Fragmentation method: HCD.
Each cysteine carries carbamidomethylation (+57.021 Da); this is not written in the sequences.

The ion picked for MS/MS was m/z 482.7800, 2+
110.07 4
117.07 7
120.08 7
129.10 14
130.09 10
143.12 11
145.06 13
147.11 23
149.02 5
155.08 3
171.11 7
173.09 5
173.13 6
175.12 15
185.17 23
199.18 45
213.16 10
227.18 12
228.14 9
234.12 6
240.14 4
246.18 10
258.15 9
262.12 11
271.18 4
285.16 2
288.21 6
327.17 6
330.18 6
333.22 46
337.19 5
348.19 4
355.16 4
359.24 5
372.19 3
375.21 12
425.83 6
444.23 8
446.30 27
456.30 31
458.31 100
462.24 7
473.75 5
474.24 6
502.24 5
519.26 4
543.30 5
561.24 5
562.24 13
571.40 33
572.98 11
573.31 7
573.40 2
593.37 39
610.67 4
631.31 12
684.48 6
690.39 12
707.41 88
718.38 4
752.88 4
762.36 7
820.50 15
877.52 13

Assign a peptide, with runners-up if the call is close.
1) SGLNFISVK, probability 99%

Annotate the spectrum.
707.41 y6, 333.22 y3, 593.37 y5, 446.30 y4, 147.11 y1, 820.50 y7, 129.10 y1-H2O, 877.52 y8, 145.06 b2, 690.39 y6-NH3, 375.21 int LNF, 130.09 y1-NH3, 246.18 y2, 258.15 b3, 462.24 int NFIS, 117.07 a2, 120.08 imm(F), 330.18 int FIS-H2O, 355.16 b4-NH3, 240.14 b3-H2O, 348.19 int FIS, 519.26 b5, 372.19 b4, 285.16 int GLN

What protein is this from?
Nuclear valosin-containing protein-like (NVL, O15381), residues 639 to 647.

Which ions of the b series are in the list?
b2, b3, b4 and b5.

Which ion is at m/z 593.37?
The identity of the m/z 593.37 peak is y5: the last 5 residues (FISVK), charge 1+.

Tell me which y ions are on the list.
y1, y2, y3, y4, y5, y6, y7 and y8.